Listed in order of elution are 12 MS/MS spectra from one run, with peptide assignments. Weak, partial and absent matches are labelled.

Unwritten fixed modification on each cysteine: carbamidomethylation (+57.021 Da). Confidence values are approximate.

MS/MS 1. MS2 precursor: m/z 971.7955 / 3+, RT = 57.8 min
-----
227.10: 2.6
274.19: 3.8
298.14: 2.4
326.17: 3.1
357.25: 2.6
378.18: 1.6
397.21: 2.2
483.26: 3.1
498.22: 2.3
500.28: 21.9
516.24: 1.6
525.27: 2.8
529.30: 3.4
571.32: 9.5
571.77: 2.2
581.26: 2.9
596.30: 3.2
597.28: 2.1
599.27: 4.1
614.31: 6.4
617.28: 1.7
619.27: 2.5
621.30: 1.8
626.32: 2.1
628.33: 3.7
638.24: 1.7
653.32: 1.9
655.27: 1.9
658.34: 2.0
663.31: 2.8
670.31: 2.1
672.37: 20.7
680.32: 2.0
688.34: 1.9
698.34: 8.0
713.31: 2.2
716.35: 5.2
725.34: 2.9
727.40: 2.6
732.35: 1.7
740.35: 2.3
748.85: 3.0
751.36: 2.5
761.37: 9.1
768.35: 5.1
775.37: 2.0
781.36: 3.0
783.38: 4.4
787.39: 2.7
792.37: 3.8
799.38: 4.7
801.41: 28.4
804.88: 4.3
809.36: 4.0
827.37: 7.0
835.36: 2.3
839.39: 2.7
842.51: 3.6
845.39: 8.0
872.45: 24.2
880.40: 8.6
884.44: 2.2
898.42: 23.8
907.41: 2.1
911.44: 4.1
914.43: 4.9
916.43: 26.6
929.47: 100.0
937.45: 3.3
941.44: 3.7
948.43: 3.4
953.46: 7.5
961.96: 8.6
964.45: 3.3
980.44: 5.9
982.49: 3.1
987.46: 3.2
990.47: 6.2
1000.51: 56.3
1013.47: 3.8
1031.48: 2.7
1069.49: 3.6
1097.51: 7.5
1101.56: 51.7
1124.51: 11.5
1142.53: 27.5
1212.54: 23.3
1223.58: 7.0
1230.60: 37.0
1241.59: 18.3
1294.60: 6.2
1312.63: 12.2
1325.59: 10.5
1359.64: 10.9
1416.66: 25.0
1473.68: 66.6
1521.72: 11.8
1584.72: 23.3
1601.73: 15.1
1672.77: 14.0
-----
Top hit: EEEKTVEAPEVAQGGEETAGAETAPEVR
Estimated confidence: 99%
Share of listed intensity explained: 76%
Observed mass: 2912.365 Da
Fragment annotation:
227.10 → int PE
274.19 → y2
298.14 → int EAP
326.17 → int PEV
397.21 → int VEAP
483.26 → y4-NH3
498.22 → b4-H2O
500.28 → y4
516.24 → b4
525.27 → int PEVAQ
571.32 → y5
571.77 → b10^2
599.27 → b5-H2O
617.28 → b5
621.30 → b11^2
672.37 → y6
680.32 → y13^2
698.34 → b6-H2O
716.35 → b6
740.35 → b14-H2O^2
792.37 → y16-H2O^2
801.41 → y7
827.37 → b7-H2O
845.39 → b7
872.45 → y8
898.42 → b8-H2O
916.43 → b8
929.47 → y9
948.43 → b18-H2O^2
982.49 → y10-H2O
990.47 → y20-H2O^2
1000.51 → y10
1013.47 → b9
1101.56 → y11
1124.51 → b10-H2O
1142.53 → b10
1223.58 → b11-H2O
1230.60 → y12
1241.59 → b11
1294.60 → b12-H2O
1312.63 → b12
1359.64 → y13
1416.66 → y14
1473.68 → y15
1584.72 → y16-NH3
1601.73 → y16
1672.77 → y17

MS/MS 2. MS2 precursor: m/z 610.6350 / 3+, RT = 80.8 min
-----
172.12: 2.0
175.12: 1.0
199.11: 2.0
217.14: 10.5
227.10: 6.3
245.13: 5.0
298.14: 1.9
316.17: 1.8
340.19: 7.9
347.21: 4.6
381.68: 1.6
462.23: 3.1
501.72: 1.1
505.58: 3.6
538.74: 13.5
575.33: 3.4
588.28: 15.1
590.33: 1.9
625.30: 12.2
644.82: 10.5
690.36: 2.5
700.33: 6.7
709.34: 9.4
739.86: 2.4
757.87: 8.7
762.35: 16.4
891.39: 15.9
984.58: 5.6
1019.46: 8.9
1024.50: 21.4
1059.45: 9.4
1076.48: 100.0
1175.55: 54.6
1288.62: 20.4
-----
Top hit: MLAPEIVGQEHYDTAR
Estimated confidence: 99%
Share of listed intensity explained: 90%
Observed mass: 1828.883 Da
Fragment annotation:
175.12 → y1
199.11 → int PE-CO
217.14 → a2
227.10 → int PE
245.13 → b2
298.14 → int APE
316.17 → b3
340.19 → int PEI
347.21 → y3
381.68 → y6^2
462.23 → y4
501.72 → y8-NH3^2
505.58 → y13^3
538.74 → y9^2
588.28 → y10^2
625.30 → y5
644.82 → y11^2
700.33 → y12-H2O^2
709.34 → y12^2
757.87 → y13^2
762.35 → y6
891.39 → y7
1019.46 → y8
1059.45 → y9-NH3
1076.48 → y9
1175.55 → y10
1288.62 → y11

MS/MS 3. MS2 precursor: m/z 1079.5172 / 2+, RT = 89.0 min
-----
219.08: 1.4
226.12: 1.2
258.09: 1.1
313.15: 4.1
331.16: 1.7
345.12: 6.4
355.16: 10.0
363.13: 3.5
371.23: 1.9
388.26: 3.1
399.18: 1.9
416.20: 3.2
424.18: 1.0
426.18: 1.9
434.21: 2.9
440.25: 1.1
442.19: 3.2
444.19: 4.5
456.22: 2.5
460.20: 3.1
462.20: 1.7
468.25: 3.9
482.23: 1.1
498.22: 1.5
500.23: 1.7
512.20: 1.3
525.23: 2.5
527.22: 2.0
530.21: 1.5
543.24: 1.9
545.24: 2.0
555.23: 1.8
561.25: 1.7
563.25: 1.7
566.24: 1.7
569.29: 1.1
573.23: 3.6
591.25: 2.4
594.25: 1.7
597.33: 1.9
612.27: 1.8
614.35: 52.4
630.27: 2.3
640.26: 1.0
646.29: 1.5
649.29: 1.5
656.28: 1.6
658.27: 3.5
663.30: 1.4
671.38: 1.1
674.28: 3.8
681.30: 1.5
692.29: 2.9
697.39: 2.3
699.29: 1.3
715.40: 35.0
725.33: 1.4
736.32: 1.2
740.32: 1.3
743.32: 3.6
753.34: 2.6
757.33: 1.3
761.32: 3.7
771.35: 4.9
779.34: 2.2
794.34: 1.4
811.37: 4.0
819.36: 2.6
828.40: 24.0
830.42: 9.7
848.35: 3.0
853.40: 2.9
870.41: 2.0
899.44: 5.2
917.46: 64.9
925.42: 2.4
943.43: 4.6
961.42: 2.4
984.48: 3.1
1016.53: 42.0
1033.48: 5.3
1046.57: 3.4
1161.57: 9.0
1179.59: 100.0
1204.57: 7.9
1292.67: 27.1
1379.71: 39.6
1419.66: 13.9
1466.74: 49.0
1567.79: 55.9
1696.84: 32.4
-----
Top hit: MSGSVETSSIYVSDTPEQIK
Estimated confidence: 99%
Share of listed intensity explained: 77%
Observed mass: 2157.020 Da
Fragment annotation:
219.08 → b2
258.09 → b3-H2O
331.16 → int SGSV
345.12 → b4-H2O
355.16 → int PEQ
363.13 → b4
371.23 → y3-NH3
388.26 → y3
434.21 → a5
444.19 → b5-H2O
462.20 → b5
563.25 → a6
573.23 → b6-H2O
591.25 → b6
597.33 → y5-NH3
614.35 → y5
674.28 → b7-H2O
692.29 → b7
697.39 → y6-H2O
715.40 → y6
761.32 → b8-H2O
830.42 → y7
848.35 → b9-H2O
917.46 → y8
961.42 → b10-H2O
1016.53 → y9
1161.57 → y10-H2O
1179.59 → y10
1292.67 → y11
1379.71 → y12
1466.74 → y13
1567.79 → y14
1696.84 → y15

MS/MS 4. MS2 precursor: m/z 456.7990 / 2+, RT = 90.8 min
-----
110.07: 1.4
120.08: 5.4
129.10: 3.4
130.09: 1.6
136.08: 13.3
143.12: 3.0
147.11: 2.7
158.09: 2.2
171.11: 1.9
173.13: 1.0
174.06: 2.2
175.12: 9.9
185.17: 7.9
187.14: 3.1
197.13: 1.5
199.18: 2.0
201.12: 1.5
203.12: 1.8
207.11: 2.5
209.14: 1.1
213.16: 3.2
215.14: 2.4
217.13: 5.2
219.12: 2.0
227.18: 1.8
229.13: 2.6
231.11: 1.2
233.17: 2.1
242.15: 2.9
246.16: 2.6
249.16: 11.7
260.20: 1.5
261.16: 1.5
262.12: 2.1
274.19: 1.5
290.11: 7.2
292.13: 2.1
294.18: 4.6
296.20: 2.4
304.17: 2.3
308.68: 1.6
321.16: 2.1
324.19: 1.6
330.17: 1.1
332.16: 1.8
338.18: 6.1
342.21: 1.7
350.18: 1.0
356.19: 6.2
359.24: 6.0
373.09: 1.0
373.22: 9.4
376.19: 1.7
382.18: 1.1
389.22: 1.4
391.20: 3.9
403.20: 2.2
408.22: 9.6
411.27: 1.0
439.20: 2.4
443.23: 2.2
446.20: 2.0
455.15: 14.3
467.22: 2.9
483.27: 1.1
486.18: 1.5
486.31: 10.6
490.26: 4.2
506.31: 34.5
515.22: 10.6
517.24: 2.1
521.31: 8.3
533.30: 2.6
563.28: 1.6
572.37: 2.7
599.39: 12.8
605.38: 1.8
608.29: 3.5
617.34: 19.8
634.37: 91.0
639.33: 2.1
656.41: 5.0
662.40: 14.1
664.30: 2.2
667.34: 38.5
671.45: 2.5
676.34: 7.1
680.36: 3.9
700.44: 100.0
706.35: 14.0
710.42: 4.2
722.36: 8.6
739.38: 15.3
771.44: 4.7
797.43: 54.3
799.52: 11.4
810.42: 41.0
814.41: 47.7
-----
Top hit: IVTLLPTR
Estimated confidence: 99%
Share of listed intensity explained: 22%
Observed mass: 911.583 Da
Fragment annotation:
158.09 → y1-NH3
175.12 → y1
185.17 → a2
213.16 → b2
296.20 → b3-H2O
342.21 → y6-NH3^2
356.19 → y3-NH3
373.22 → y3
486.31 → y4
599.39 → y5
700.44 → y6
799.52 → y7
Probable co-eluting peptide: LYQFLAR [z=2] - y2 246.16, y3 359.24, y4 506.31, y5 634.37, y6 797.43

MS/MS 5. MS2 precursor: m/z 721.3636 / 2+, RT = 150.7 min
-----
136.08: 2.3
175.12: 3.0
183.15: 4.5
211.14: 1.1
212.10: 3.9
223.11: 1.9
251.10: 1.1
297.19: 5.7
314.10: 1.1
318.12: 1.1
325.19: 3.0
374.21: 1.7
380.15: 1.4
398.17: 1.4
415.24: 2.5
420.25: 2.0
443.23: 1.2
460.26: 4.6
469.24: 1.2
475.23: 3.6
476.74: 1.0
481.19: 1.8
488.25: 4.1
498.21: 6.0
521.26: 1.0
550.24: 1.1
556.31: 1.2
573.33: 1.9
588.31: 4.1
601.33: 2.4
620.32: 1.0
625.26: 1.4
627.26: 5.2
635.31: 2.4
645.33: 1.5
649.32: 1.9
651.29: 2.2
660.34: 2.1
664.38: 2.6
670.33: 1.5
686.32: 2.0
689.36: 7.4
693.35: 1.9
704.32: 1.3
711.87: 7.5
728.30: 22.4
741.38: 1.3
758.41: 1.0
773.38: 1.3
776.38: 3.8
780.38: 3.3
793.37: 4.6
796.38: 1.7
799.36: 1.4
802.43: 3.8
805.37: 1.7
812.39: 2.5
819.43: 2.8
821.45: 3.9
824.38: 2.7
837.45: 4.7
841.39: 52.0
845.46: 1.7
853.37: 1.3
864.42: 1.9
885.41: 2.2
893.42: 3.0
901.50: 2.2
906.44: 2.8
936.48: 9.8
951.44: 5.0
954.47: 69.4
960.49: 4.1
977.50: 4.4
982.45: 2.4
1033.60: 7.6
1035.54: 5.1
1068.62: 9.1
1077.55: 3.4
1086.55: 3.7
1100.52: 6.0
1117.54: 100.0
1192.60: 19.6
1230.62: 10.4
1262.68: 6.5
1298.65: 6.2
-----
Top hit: GGPIYIITEYCR
Estimated confidence: 99%
Share of listed intensity explained: 60%
Observed mass: 1440.713 Da
Fragment annotation:
136.08 → Imm-Y
175.12 → y1
183.15 → int PI-CO
211.14 → int PI
212.10 → b3
297.19 → a4
318.12 → y2-NH3
325.19 → b4
374.21 → int PIY
460.26 → a5
481.19 → y3-NH3
488.25 → b5
498.21 → y3
601.33 → b6
627.26 → y4
728.30 → y5
841.39 → y6
954.47 → y7
1100.52 → y8-NH3
1117.54 → y8
1230.62 → y9
Probable co-eluting peptide: QGEVGCGAAAGAVVDKFEEIR [z=3] - y5 693.35, y6 821.45, y7 936.48, y11 1262.68

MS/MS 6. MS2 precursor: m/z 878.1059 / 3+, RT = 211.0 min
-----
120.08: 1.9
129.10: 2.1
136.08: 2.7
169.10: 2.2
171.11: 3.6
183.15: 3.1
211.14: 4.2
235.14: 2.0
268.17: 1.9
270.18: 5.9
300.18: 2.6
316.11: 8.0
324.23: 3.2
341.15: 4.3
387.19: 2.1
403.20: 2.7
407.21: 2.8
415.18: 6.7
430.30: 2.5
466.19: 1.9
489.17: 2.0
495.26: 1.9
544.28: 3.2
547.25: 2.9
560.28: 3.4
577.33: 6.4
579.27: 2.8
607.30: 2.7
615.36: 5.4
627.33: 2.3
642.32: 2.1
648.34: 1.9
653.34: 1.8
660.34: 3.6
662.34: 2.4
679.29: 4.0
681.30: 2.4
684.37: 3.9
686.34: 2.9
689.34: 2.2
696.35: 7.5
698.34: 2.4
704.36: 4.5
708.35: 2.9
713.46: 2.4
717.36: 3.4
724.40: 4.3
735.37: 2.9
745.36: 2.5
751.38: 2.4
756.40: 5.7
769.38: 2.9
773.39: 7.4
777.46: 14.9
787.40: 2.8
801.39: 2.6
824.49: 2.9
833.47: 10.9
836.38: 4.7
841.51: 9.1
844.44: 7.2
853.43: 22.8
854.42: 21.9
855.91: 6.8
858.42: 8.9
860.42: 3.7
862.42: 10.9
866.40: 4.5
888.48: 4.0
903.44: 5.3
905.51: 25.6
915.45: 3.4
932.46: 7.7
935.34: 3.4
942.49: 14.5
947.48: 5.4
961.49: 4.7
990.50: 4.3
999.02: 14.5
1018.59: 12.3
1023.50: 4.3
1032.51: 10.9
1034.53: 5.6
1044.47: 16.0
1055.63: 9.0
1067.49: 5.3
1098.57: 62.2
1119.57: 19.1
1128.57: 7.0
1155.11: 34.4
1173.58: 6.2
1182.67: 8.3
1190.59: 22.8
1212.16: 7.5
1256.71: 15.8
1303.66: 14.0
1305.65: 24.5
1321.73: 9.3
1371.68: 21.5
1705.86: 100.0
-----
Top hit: (ac)-SADVSGTPAVPASFIASAVAEKEEEK
Estimated confidence: 90%
Share of listed intensity explained: 31%
Observed mass: 2631.296 Da
Fragment annotation:
120.08 → Imm-F
129.10 → y1-H2O
268.17 → int PAV
316.11 → b3
387.19 → y3-H2O
403.20 → int PASF
415.18 → b4
560.28 → y10^2
662.34 → y5
717.36 → y13-NH3^2
769.38 → y14^2
844.44 → y16-H2O^2
853.43 → y16^2
862.42 → y7
961.49 → y8
1032.51 → y9
1119.57 → y10
1173.58 → y11-NH3
1190.59 → y11
1303.66 → y12
1705.86 → y16
Probable co-eluting peptide: AVVYSNTIQSIM(ox)AIVK [z=2] - b2 171.11, b3 270.18, y4 430.30, y7 777.46, y8 905.51, y9 1018.59

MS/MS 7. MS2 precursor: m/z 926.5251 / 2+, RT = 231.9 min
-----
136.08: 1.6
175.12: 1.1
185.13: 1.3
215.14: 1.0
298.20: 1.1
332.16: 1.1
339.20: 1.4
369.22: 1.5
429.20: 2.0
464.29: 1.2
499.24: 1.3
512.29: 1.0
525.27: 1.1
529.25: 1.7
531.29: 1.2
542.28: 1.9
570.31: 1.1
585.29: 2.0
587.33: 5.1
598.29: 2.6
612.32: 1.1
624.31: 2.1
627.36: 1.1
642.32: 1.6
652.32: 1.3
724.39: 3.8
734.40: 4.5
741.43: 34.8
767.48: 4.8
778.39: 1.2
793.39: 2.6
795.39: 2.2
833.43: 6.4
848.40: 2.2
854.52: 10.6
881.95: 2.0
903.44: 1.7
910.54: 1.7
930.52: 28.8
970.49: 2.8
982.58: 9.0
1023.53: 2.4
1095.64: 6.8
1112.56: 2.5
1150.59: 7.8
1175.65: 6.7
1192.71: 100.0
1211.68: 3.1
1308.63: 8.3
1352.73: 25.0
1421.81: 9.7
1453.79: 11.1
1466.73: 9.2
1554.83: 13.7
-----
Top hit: LAITTCPLQIPIGLEGR
Estimated confidence: 99%
Share of listed intensity explained: 58%
Observed mass: 1851.036 Da
Fragment annotation:
175.12 → y1
185.13 → b2
215.14 → int IT
339.20 → int PLQ
499.24 → int CPLQ
531.29 → y5
741.43 → y7
854.52 → y8
982.58 → y9
1192.71 → y11
1352.73 → y12
1453.79 → y13
1554.83 → y14

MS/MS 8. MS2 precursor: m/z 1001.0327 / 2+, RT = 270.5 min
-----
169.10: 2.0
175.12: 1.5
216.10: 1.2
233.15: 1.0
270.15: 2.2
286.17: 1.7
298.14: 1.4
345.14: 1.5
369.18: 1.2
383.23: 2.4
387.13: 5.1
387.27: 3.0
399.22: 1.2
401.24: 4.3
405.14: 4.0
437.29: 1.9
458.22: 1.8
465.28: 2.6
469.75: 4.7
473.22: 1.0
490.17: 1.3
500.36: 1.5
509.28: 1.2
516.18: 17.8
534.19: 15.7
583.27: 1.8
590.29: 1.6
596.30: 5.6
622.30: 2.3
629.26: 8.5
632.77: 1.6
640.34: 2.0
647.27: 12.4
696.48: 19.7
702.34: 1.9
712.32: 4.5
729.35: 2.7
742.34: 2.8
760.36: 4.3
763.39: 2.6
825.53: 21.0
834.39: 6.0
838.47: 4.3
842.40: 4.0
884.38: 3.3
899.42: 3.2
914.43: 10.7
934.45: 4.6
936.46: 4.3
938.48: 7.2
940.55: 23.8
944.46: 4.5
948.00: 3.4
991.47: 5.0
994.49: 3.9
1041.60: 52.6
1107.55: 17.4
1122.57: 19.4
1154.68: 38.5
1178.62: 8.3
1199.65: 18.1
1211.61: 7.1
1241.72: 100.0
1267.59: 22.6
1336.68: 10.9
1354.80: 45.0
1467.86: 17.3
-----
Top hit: (ac)-M(ox)NTELLSLTDEPVILVR
Estimated confidence: 99%
Share of listed intensity explained: 61%
Observed mass: 2000.051 Da
Fragment annotation:
175.12 → y1
216.10 → int NT
345.14 → int NTE
387.13 → b3-H2O
387.27 → y3
405.14 → b3
458.22 → int NTEL
500.36 → y4
516.18 → b4-H2O
534.19 → b4
583.27 → b5-CH4SO
629.26 → b5-H2O
647.27 → b5
696.48 → y6
742.34 → b6-H2O
760.36 → b6
825.53 → y7
940.55 → y8
1041.60 → y9
1154.68 → y10
1241.72 → y11
1354.80 → y12

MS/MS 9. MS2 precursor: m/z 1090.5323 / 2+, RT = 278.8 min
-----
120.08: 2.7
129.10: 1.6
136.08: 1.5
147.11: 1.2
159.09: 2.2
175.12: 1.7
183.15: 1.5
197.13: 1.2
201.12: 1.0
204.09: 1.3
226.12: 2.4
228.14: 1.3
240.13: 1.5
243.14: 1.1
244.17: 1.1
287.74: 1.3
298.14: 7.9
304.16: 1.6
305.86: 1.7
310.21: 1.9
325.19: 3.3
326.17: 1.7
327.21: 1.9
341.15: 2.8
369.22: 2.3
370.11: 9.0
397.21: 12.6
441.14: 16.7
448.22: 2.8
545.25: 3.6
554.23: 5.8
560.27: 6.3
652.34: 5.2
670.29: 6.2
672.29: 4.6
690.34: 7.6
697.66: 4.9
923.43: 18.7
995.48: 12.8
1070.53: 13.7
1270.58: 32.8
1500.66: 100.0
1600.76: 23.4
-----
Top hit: LAPAEVVTEFEAFSEAGQER
Estimated confidence: 90%
Share of listed intensity explained: 57%
Observed mass: 2179.050 Da
Fragment annotation:
120.08 → Imm-F
175.12 → y1
201.12 → int VT
240.13 → int APA
298.14 → int PAE
304.16 → y2
397.21 → int PAEV
560.27 → y5
672.29 → y6-NH3
923.43 → y8
1270.58 → y11
1500.66 → y13

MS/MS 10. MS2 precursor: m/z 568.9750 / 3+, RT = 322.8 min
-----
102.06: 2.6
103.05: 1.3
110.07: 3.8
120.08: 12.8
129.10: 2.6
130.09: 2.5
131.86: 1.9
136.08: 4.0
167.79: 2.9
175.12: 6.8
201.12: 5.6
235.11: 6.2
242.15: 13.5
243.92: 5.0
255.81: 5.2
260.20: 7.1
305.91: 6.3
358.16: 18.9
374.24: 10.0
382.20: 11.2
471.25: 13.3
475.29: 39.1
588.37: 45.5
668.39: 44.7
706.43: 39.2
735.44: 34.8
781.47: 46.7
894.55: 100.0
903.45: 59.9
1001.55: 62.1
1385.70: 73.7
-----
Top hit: EVLEDLEAAFLTNIK
Estimated confidence: 90%
Share of listed intensity explained: 28%
Observed mass: 1703.903 Da
Fragment annotation:
102.06 → a1
120.08 → Imm-F
129.10 → y1-H2O
130.09 → y1-NH3
201.12 → a2
260.20 → y2
358.16 → int LED
374.24 → y3
471.25 → b4
475.29 → y4
588.37 → y5
735.44 → y6

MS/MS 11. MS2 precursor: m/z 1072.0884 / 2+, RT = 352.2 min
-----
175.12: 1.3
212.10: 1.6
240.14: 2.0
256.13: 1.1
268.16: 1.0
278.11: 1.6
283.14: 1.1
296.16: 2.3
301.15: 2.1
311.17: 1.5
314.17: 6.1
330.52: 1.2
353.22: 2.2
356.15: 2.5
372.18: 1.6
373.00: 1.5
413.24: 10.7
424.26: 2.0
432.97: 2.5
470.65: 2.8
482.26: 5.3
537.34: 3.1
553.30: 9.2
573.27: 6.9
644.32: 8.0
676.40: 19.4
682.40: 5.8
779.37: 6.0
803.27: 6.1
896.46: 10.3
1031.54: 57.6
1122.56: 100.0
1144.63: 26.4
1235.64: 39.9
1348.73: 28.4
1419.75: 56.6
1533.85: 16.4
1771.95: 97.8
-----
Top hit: AASAAPAAIALLPEWLTSAYR
Estimated confidence: 90%
Share of listed intensity explained: 63%
Observed mass: 2142.162 Da
Fragment annotation:
175.12 → y1
212.10 → b3-H2O
240.14 → int AAP
283.14 → b4-H2O
301.15 → b4
311.17 → int AAPA
353.22 → int PAAI
372.18 → b5
424.26 → int PAAIA
896.46 → y7
1122.56 → y9
1235.64 → y10
1348.73 → y11
1419.75 → y12
1771.95 → y16

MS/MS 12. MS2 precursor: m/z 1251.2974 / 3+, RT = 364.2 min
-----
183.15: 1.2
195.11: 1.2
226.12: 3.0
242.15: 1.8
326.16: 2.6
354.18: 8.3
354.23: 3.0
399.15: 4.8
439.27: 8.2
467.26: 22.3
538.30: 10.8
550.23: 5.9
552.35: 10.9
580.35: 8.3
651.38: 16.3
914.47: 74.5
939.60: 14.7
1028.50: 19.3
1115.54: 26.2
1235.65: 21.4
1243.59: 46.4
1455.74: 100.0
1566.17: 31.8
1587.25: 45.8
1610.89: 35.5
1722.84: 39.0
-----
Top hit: LPQQIALAFLDGEDATAYLHELVQSNPGGTQVEAR
Estimated confidence: 60%
Alternative assignments: other (confidence 40%)
Observed mass: 3750.870 Da
Fragment annotation:
183.15 → a2
226.12 → int PQ
242.15 → int QI
354.18 → int PQQ
439.27 → a4
467.26 → b4
538.30 → int PQQIA
580.35 → b5
651.38 → b6
914.47 → y9
1028.50 → y10
1115.54 → y11
1243.59 → y12
1455.74 → y14

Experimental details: The study's record names Homo sapiens and Toxoplasma gondii RH. Enzymatic digestion was performed using trypsin. MS used: Q Exactive HF.